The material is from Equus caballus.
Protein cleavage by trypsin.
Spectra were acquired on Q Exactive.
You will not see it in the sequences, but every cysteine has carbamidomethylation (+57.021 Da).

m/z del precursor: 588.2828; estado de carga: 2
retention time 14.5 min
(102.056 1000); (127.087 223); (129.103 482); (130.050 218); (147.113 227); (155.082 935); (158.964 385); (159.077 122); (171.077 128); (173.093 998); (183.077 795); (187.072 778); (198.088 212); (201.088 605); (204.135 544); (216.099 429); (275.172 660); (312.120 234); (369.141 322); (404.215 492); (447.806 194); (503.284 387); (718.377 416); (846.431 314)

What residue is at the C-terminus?
Lysine (K).

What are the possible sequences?
EAEGASQVEAGK (almost certain)

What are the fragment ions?
102.056  a1
173.093  a2
183.077  b2-H2O
187.072  int. EG
275.172  y3
201.088  b2
204.135  y2
404.215  y4
129.103  y1-H2O
216.099  int. SQ
718.377  y7
503.284  y5
369.141  b4-H2O
846.431  y9
312.120  b3-H2O
147.113  y1
198.088  int. SQ-H2O
159.077  int. AS

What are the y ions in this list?
y1, y2, y3, y4, y5, y7 and y9.

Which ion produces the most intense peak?
The peak at m/z 102.056 is assigned to a1, which represents the first residue (E), charge 1+, minus CO.

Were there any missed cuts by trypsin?
No missed cleavages.